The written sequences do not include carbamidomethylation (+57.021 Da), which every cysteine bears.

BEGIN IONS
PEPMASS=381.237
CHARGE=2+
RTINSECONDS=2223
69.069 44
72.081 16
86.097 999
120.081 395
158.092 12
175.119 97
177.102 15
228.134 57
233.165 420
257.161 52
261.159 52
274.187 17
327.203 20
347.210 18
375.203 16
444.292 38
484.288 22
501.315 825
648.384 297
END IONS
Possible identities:
1) LFGAVVR (fair)
Ions assigned: 175.119 is y1, 274.187 is y2, 444.292 is y4, 501.315 is y5, 648.384 is y6, 261.159 is b2, 158.092 is y1-NH3, 257.161 is y2-NH3, 484.288 is y5-NH3, 233.165 is a2, 228.134 is internal GAV, 327.203 is internal GAVV, 375.203 is internal FGAV, 72.081 is immonium V, 86.097 is immonium L/I, 120.081 is immonium F

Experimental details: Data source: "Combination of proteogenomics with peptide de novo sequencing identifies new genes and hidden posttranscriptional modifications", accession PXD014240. The biological source of the sample is Sordaria macrospora. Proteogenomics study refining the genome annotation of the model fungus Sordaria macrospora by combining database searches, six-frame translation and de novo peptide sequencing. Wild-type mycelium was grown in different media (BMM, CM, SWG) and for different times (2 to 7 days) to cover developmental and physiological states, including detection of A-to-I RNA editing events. The sample: strain: R19027 (wild type); genotype: wild type; genome: PRJNA391581; material: mycelium; time: 7 days; medium: BMM liquid medium; method: trypsin digestion, pH 8. The enzyme used for digestion was trypsin.